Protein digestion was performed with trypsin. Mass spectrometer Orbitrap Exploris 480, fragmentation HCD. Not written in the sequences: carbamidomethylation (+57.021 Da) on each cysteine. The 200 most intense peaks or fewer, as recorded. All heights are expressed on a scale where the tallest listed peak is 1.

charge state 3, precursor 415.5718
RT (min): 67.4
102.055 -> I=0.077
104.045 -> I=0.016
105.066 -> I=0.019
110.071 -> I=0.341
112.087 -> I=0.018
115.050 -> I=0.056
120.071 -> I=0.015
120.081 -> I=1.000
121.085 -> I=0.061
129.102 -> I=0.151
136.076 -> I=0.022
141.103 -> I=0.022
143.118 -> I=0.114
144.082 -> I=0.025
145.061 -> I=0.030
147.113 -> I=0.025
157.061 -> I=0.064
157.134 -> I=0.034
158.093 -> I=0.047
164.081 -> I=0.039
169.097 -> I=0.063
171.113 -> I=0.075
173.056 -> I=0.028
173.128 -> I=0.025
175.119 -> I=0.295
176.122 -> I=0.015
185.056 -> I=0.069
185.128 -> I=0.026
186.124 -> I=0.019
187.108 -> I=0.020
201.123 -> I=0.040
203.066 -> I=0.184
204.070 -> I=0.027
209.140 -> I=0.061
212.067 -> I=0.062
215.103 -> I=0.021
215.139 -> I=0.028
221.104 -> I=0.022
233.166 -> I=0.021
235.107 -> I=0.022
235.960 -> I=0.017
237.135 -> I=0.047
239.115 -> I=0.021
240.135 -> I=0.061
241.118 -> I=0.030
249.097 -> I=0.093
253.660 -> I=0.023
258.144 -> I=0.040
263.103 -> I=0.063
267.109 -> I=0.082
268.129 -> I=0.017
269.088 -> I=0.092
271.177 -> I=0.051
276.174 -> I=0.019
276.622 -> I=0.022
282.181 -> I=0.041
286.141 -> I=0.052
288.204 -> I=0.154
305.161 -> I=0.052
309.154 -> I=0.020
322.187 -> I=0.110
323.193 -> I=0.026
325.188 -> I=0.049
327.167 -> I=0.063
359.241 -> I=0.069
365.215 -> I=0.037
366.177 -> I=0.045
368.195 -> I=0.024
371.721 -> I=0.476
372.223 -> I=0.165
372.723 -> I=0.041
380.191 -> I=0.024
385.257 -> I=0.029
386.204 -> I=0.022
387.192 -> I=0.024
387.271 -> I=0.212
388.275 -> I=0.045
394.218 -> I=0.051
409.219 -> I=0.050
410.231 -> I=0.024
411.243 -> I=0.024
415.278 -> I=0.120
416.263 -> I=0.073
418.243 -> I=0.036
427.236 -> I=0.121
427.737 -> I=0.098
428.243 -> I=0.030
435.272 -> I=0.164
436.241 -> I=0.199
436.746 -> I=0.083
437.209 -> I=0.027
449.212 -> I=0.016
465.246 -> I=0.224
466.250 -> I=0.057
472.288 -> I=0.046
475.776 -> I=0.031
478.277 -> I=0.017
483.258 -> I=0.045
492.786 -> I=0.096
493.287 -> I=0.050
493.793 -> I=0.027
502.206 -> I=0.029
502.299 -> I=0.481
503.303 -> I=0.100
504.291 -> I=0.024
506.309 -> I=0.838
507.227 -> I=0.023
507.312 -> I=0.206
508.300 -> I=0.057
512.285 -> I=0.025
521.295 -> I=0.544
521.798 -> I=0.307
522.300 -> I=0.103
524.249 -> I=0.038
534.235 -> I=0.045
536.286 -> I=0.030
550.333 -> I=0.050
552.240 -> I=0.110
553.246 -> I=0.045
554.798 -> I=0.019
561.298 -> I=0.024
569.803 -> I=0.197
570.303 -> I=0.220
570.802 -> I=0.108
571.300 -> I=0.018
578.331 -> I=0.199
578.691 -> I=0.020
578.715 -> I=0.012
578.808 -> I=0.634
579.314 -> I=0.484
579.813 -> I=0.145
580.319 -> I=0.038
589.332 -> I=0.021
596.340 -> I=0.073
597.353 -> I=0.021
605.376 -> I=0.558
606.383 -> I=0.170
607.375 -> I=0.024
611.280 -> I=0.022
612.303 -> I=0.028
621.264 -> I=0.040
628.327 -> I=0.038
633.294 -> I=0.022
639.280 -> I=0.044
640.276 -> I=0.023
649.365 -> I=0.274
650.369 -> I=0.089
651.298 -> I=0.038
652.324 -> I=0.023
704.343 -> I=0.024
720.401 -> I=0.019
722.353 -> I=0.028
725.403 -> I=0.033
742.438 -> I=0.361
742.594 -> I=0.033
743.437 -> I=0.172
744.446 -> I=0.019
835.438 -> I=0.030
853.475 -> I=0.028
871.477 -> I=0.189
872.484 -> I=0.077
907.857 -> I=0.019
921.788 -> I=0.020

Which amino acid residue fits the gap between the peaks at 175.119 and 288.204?
Gap of 113.085 observed, consistent with residue mass 113.084 for leucine or isoleucine (L/I).

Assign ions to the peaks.
175.119  y1
288.204  y2
387.271  y3
502.299  y4
649.365  y5
325.188  y5++
483.258  b5
596.340  b6
158.093  y1-NH3
271.177  y2-NH3
465.246  b5-H2O
578.331  b6-H2O
725.403  b7-H2O
102.055  a1
282.181  int PAI
112.087  immonium R-NH3
120.081  immonium F
121.085  immonium F M+1
176.122  y1 M+1
388.275  y3 M+1
466.250  b5-H2O M+1
503.303  y4 M+1
650.369  y5 M+1

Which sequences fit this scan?
EGKPAIFDVIR
ID confidence: 0.95